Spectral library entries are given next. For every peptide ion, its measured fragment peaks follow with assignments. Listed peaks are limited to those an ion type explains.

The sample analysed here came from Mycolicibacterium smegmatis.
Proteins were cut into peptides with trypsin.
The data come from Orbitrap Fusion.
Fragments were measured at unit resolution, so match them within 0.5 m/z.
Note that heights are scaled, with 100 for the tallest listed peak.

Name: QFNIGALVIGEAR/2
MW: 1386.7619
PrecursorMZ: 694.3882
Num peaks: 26
157.10 11 y1-H2O
248.16 18 a2
258.11 8 b2-H2O
259.11 13 b2-NH3
276.13 23 b2
372.13 17 b3-H2O
373.15 36 b3-NH3
390.25 24 b3
432.24 11 y4
475.24 9 a4
485.25 9 b4-H2O
543.29 9 b5-NH3
545.22 24 y5
546.33 9 y5 isotope
613.37 8 b6-H2O
614.30 11 b6-NH3
644.46 20 y6
685.56 64 p-H2O++
757.33 19 y7
828.50 15 y8
885.53 100 y9
886.53 37 y9 isotope
998.58 15 y10
999.64 8 y10 isotope
1112.70 35 y11
1113.70 24 y11 isotope
Probability: 0.99

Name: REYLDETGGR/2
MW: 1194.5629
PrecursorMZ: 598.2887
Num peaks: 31
129.22 18 a1
157.12 18 y1-H2O
158.12 32 y1-NH3
175.20 42 y1
215.11 15 y2-NH3
232.11 8 y2
272.13 19 y3-NH3
286.13 17 b2
373.17 12 y4-NH3
390.18 33 y4
391.06 7 y4 isotope
501.22 12 y5-H2O
519.27 77 y5
534.42 11 a4
562.41 17 b4
634.22 16 y6
660.27 26 b5-NH3
677.28 100 b5
678.43 28 b5 isotope
747.30 12 y7
806.43 33 b6
807.29 8 b6 isotope
879.42 8 a7
907.42 16 b7
908.51 9 b7 isotope
910.39 31 y8
911.32 14 y8 isotope
964.53 13 b8
1021.57 24 b9
1039.58 35 y9
1040.55 14 y9 isotope
Probability: 0.99

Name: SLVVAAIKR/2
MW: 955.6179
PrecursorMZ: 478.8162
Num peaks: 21
158.13 3 y1-NH3
173.12 100 a2
175.14 28 y1
201.20 83 b2
279.74 12 y5++
286.25 6 y2-NH3
300.21 33 b3
303.35 4 y2
329.37 15 y6++
416.29 7 y3
452.25 2 b5-H2O
487.39 31 y4
488.44 3 y4 isotope
558.39 94 y5
559.38 17 y5 isotope
640.44 4 y6-NH3
657.45 90 y6
658.45 23 y6 isotope
739.60 3 y7-NH3
756.53 60 y7
757.45 21 y7 isotope
Probability: 0.99